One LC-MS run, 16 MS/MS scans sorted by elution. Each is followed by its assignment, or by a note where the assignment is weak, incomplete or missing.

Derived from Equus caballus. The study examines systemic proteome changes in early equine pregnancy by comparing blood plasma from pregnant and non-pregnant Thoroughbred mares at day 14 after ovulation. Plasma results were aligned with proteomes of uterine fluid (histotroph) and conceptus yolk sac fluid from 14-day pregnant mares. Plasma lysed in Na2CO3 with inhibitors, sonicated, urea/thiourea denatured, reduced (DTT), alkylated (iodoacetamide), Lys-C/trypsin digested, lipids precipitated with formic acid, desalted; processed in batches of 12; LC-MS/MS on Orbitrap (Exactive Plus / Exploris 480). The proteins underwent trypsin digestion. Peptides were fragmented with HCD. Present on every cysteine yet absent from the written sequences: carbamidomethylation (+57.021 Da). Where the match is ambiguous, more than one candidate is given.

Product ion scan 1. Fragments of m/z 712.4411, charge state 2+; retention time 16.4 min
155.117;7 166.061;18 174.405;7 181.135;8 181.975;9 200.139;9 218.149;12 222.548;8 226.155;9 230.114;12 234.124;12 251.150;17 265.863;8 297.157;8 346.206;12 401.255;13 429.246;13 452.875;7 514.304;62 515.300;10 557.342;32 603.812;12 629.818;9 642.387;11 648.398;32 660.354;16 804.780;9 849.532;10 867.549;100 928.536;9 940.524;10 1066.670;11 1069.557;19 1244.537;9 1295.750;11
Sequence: KTGAAKPKKPAGAAK
Confidence in the match: firm
Not ruled out: none found
Annotation: y2 218.149, y4 346.206, y6 514.304, y7 642.387, y9 867.549, y11 1066.670, y14^2+ 648.398, b5 429.246, b6 557.342, y2-H2O 200.139, internal KP 226.155, internal TGA 230.114, internal PAGA 297.157

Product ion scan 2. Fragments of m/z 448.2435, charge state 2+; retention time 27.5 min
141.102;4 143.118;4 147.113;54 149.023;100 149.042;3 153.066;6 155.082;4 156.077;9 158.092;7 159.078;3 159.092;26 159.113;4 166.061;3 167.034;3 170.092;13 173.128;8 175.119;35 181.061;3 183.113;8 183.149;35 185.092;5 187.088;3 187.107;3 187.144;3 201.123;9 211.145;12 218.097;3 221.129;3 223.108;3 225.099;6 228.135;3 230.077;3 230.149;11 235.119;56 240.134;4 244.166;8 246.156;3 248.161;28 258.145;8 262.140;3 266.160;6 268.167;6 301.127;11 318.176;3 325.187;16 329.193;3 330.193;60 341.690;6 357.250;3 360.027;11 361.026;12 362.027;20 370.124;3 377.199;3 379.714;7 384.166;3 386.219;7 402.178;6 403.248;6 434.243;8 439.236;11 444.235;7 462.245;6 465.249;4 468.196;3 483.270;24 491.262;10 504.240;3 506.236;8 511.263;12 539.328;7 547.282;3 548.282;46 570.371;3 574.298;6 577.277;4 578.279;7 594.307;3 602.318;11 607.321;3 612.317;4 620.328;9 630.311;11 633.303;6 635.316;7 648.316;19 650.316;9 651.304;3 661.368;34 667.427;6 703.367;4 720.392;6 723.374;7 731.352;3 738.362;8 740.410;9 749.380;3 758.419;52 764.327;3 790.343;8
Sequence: unidentified

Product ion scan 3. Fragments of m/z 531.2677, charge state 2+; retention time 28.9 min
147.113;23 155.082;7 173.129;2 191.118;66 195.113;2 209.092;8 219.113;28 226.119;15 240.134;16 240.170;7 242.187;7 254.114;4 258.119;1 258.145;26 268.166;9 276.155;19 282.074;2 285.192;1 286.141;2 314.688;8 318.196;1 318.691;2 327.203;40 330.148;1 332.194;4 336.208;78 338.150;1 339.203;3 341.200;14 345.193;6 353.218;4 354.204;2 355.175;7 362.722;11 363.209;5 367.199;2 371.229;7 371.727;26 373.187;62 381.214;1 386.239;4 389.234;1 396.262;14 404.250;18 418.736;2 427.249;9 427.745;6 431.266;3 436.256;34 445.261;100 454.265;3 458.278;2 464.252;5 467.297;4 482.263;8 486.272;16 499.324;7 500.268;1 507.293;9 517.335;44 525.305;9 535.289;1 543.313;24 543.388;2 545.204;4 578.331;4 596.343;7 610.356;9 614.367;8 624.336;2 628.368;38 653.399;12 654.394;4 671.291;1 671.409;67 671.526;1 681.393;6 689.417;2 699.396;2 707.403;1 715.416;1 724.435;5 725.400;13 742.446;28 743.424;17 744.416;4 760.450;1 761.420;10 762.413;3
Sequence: unknown

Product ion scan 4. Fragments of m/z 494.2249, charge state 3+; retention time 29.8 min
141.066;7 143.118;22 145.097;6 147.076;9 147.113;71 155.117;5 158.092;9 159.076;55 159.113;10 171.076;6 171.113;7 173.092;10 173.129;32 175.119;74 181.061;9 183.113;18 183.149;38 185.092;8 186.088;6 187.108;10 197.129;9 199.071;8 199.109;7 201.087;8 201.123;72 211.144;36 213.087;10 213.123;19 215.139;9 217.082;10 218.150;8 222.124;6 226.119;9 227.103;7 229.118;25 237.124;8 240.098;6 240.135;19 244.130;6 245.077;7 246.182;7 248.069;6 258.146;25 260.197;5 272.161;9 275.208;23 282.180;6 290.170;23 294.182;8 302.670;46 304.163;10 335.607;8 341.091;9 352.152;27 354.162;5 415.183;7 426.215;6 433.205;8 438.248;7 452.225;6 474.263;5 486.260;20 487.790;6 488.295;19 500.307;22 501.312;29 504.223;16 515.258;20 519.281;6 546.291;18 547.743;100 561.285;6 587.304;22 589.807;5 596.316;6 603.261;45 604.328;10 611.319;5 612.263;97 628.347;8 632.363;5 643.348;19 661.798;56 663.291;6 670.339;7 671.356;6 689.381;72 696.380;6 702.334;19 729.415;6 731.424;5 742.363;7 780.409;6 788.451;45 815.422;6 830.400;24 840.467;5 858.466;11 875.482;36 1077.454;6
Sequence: SAVESCQDSWRR
Confidence in the match: good
Not ruled out: none found
Annotation: y1 175.119, y4 604.328, y4^2+ 302.670, y7^2+ 504.223, y8^2+ 547.743, y9^2+ 612.263, y10^2+ 661.798, b2 159.076, b3 258.146, y1-NH3 158.092, y4-NH3 587.304, y5-NH3 702.334, y6-NH3 830.400, y8-NH3 1077.454, y9-H2O^2+ 603.261, b2-H2O 141.066, b3-H2O 240.135

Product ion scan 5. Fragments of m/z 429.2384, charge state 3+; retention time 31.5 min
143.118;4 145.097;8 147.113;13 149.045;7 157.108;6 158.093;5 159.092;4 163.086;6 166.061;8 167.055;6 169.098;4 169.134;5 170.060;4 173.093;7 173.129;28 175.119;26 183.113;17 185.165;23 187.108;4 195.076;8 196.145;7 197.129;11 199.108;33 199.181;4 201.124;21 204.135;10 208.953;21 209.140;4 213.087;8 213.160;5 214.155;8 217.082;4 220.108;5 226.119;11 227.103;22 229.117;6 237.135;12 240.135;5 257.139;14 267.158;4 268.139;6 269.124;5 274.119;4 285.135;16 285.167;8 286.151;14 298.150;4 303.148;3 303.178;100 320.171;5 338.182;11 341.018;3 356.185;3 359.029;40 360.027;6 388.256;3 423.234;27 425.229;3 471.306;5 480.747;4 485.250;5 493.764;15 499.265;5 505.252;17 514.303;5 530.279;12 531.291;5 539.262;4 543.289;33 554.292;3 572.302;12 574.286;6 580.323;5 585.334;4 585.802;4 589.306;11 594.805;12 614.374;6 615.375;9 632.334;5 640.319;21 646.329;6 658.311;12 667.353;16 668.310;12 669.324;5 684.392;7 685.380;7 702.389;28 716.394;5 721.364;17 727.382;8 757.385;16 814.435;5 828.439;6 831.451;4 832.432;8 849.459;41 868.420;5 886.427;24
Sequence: VTVHFINRDGK
Confidence in the match: good
Not ruled out: none found
Annotation: y1 147.113, y2 204.135, y5 589.306, y6 702.389, y7 849.459, y7^2+ 425.229, y8^2+ 493.764, b2 201.124, y2-NH3 187.108, y5-H2O^2+ 286.151, y7-H2O 831.451, y7-NH3 832.432, y8-NH3^2+ 485.250, b2-H2O 183.113, a2 173.129, prec-H2O^3+ 423.234, internal TVH-H2O 320.171, internal TVH 338.182, internal INRD 499.265

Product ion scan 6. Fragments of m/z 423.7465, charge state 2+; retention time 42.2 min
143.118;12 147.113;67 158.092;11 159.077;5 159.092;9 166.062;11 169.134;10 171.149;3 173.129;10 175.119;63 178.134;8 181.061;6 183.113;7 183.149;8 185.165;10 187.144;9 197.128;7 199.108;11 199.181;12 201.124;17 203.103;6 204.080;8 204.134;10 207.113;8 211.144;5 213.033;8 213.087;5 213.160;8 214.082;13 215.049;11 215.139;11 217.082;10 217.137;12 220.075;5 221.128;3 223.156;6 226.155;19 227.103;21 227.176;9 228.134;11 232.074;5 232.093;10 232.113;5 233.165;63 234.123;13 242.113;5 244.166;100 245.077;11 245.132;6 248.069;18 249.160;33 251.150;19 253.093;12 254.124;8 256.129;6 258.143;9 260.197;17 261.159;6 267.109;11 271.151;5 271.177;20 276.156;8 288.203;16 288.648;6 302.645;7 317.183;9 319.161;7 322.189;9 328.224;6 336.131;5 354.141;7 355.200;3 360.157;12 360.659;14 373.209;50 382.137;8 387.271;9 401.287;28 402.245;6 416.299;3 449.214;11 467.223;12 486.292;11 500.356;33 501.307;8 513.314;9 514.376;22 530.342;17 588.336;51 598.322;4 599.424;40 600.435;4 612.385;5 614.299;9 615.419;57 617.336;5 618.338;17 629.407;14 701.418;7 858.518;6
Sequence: SCVIVIR
Confidence in the match: fair
Not ruled out: SCVIVLR [speculative]; ACTILLR [speculative]
Annotation (best match): y1 175.119, y2 288.203, y3 387.271, y4 500.356, y5 599.424, b2 248.069, y1-NH3 158.092, y2-NH3 271.177, a2 220.075
Probably co-isolated: GGIMLPEK (2+, m/z 422.73): y1 147.113, b3 228.134, y2 276.156, y3 373.209, y4 486.292, y5 617.336

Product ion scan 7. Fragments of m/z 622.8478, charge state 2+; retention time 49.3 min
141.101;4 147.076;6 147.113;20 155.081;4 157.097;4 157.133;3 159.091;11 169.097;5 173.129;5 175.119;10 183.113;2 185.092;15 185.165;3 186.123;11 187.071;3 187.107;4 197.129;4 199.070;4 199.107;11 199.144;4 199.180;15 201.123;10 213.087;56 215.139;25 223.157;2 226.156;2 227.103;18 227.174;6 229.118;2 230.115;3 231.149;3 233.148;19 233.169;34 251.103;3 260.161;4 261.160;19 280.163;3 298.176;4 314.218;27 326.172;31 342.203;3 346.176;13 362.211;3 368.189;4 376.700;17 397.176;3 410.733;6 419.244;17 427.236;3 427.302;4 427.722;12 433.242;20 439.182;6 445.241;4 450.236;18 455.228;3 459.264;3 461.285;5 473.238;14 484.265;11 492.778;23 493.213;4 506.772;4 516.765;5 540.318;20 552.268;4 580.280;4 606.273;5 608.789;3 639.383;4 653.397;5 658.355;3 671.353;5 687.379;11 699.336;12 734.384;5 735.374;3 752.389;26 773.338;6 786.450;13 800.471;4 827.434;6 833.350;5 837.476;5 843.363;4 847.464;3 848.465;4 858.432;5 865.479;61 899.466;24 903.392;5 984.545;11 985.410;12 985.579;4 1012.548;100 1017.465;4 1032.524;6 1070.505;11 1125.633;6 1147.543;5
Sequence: no confident match

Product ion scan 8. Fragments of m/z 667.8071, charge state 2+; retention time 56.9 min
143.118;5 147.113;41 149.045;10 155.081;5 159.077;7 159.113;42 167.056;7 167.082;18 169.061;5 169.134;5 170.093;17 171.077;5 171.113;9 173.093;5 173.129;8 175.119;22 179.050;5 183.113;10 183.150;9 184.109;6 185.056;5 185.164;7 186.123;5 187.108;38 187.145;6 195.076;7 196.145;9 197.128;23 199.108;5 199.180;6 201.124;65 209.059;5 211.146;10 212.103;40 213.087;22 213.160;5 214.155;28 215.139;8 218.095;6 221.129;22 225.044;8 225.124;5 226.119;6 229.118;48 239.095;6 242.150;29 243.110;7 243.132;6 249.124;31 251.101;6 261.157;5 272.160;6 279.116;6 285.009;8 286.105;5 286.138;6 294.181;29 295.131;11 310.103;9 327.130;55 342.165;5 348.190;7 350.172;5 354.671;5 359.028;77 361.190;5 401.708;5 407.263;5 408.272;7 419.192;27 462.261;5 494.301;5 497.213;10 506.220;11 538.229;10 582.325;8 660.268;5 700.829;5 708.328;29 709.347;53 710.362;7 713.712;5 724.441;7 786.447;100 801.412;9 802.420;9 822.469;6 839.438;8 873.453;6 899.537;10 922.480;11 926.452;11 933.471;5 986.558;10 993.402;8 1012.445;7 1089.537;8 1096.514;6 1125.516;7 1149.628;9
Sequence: unknown

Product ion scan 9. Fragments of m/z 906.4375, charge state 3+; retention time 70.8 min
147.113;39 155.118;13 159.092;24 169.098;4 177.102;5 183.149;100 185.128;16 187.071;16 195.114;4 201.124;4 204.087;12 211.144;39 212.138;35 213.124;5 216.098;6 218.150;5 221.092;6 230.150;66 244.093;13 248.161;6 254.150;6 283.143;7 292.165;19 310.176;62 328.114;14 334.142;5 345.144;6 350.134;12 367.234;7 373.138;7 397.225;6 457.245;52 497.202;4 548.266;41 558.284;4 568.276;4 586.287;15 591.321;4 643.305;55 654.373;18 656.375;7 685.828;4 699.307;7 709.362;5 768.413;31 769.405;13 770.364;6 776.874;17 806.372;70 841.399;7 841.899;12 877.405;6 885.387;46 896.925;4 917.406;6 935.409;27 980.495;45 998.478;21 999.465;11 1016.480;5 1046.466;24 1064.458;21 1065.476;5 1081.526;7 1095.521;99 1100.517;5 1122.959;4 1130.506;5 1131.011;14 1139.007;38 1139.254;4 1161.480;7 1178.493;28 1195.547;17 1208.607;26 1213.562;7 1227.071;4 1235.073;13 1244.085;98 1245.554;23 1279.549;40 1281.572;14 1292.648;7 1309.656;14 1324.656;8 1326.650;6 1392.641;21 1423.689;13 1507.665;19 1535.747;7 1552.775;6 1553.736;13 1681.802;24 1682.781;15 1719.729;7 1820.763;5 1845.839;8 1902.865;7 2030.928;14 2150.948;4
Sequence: no reliable match

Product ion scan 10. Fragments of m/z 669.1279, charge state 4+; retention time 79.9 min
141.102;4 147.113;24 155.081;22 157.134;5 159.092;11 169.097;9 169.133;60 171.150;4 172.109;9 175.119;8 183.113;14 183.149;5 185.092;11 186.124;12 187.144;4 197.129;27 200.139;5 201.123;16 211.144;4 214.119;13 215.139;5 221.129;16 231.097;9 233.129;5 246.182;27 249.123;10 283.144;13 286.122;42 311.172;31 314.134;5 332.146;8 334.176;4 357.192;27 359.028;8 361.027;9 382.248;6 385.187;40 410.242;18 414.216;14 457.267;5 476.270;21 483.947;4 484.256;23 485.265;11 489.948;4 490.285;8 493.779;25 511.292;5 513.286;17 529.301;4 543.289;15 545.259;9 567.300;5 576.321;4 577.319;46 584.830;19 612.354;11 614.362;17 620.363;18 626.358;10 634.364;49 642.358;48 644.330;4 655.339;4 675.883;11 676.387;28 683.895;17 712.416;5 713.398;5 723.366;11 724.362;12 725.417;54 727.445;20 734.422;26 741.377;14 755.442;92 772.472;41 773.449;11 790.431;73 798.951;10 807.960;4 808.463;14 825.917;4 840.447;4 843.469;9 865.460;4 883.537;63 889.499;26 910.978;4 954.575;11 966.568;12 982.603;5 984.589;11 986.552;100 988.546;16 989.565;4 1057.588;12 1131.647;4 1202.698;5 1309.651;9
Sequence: not identified

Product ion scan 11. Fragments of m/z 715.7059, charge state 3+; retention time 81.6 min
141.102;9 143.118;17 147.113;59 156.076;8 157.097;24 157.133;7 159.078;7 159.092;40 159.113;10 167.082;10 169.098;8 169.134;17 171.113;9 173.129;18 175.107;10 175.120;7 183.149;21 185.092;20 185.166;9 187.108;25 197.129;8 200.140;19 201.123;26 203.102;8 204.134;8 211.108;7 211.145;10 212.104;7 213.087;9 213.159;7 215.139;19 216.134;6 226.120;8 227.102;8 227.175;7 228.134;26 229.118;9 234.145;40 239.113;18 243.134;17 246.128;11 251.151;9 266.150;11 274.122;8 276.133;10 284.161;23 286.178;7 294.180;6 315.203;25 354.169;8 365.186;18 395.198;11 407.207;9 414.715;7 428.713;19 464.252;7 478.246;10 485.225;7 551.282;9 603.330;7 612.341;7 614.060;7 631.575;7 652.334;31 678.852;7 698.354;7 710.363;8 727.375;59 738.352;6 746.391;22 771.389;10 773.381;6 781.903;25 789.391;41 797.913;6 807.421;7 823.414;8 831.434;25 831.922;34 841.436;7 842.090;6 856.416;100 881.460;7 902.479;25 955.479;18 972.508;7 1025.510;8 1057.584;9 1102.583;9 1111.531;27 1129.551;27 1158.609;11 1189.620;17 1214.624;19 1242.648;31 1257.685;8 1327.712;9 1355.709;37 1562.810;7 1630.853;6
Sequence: unidentified

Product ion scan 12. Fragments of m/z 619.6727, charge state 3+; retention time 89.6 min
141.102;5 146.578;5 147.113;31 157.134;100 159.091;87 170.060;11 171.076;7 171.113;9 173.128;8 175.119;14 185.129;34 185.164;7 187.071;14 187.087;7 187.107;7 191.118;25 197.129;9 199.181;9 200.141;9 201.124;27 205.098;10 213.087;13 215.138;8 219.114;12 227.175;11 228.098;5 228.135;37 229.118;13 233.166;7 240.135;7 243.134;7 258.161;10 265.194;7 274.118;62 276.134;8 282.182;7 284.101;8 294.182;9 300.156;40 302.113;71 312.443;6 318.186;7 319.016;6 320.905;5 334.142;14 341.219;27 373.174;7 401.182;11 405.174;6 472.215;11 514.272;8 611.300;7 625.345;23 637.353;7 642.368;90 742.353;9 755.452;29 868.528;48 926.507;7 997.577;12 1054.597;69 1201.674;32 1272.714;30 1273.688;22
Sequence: AIDWVAFGEIIPRNQK
Confidence in the match: firm
Not ruled out: none found
Annotation: y1 147.113, y5 642.368, y6 755.452, y7 868.528, y8 997.577, y9 1054.597, y10 1201.674, y11 1272.714, b2 185.129, b3 300.156, y5-NH3 625.345, a2 157.134, internal VA 171.113, internal GE 187.071, internal AF-CO 191.118, internal II-CO 199.181, internal ID-CO 201.124, internal FG 205.098, internal EI-CO 215.138, internal AF 219.114, internal II 227.175, internal ID 229.118, internal EI 243.134, internal DW-CO 274.118, internal AFG 276.134, internal DW 302.113, internal FGE 334.142, internal DWV 401.182, internal AFGE 405.174, imm W 159.091

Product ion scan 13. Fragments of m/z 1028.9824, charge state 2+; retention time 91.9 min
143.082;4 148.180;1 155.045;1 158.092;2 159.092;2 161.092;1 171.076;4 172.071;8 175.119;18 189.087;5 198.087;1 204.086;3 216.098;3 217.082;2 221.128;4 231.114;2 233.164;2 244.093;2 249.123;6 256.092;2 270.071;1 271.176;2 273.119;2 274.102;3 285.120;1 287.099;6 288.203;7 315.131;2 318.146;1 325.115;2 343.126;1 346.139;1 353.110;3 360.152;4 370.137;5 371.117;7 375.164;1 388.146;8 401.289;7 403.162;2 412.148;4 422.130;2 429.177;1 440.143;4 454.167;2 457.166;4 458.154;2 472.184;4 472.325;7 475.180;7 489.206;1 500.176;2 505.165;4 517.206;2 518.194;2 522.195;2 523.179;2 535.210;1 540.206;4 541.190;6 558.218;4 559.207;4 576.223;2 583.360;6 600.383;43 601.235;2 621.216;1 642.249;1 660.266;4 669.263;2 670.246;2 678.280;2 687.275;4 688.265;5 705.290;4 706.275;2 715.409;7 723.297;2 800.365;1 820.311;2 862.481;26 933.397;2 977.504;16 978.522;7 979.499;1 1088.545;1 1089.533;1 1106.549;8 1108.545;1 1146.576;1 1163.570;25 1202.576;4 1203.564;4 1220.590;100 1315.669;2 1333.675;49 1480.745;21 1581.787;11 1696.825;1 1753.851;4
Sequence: none found
Some peaks fit a peptide that may have been co-isolated: STNGDTFLGGEDFDQALLR (2+, m/z 1028.48): y1 175.119, b2 189.087, y2 288.203, b4 360.152, y3 401.289, y4 472.325, b5 475.180, b6 576.223, y5 600.383, y6 715.409, b7 723.297, y7 862.481, y8 977.504, y9 1106.549, y10 1163.570, y11 1220.590, y12 1333.675, y13 1480.745, y14 1581.787, y15 1696.825

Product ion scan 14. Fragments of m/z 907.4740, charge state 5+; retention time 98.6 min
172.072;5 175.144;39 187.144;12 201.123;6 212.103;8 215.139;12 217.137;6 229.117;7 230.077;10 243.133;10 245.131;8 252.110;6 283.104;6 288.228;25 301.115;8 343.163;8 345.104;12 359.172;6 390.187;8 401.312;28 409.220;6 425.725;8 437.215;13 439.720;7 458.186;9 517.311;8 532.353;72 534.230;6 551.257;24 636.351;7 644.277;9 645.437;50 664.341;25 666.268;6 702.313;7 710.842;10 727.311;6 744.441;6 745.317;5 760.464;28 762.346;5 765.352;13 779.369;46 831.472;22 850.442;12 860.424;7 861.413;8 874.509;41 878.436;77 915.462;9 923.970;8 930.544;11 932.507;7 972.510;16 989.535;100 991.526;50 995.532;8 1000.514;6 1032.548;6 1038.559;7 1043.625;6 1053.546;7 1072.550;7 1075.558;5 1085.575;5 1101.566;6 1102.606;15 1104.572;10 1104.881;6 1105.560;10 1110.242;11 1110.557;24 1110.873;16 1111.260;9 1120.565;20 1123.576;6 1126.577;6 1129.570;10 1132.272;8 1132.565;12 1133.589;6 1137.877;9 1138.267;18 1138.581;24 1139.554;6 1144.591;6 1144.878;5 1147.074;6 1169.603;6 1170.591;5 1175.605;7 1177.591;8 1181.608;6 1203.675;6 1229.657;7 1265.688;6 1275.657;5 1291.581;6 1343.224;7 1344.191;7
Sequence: no peptide assigned

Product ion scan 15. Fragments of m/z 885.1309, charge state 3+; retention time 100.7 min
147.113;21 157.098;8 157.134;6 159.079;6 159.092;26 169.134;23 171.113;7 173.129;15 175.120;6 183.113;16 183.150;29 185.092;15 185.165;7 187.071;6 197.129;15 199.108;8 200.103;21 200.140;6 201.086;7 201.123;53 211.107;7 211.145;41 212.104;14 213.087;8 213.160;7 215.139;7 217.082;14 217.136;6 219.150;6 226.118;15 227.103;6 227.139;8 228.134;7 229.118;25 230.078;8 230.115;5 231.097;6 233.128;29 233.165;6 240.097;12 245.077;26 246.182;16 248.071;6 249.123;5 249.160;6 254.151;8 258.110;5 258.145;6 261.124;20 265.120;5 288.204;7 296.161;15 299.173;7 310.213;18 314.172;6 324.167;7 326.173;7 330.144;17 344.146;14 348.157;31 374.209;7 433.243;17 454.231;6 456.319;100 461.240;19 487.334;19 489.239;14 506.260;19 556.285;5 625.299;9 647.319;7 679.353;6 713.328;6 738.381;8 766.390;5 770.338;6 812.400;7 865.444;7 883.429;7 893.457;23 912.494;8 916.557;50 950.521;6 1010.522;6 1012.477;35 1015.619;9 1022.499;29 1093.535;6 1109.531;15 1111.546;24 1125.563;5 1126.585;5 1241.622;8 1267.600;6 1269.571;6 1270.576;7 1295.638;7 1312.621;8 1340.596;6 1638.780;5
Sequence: DEVFRFVESCAQAVVPSYIPLVK
Confidence in the match: firm
Not ruled out: none found
Annotation: y1 147.113, y2 246.182, y4 456.319, y8 916.557, y9 1015.619, b2 245.077, b3 344.146, b5 647.319, b5^2+ 324.167, b7 893.457, b8 1022.499, b9 1109.531, b10 1269.571, b11 1340.596, b13^2+ 770.338, b14 1638.780, a2 217.082, internal QAV 299.173, internal PLV 310.213, internal PSY-H2O 330.144, internal PSY 348.157, internal YIP 374.209, internal PSYI 461.240, b10 M+1 1270.576

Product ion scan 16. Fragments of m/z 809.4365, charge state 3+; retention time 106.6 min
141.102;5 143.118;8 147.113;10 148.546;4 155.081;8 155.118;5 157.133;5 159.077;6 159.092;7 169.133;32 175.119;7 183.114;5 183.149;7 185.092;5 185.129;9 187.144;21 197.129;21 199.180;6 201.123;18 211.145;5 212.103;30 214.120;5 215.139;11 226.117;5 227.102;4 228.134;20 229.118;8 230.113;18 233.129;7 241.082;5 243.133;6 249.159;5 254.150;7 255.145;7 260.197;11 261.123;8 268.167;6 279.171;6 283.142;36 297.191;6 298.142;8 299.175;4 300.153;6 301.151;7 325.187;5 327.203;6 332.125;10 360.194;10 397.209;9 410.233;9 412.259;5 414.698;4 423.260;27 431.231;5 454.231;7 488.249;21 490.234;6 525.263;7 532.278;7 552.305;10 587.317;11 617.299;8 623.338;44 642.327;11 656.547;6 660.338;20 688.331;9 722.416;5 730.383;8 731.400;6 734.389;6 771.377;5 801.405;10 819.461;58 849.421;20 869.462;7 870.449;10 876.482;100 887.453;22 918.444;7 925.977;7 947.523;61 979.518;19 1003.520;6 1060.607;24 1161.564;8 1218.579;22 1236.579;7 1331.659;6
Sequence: none found